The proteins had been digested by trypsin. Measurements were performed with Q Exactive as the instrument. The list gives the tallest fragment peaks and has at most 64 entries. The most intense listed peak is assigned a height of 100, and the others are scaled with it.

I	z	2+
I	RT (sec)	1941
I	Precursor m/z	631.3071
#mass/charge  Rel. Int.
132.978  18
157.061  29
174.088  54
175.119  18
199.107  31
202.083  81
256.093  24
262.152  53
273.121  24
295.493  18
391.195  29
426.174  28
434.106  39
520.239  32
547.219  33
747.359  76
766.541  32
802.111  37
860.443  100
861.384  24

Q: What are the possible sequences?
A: NSAELNIEESR
Estimated probability: 0.99

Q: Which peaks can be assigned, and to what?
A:
174.088: a2
175.119: y1
202.083: b2
256.093: b3-NH3
262.152: y2
273.121: b3
391.195: y3
520.239: y4
747.359: y6
860.443: y7

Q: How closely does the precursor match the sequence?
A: +4.0 ppm, based on a calculated m/z of 631.3046.

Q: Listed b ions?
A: b2 and b3.

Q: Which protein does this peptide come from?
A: OmpA-like domain-containing protein (HMPREF9195_01566, A0AA87NPI7, Treponema medium), residues 128 to 138.

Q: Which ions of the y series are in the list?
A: y1, y2, y3, y4, y6 and y7.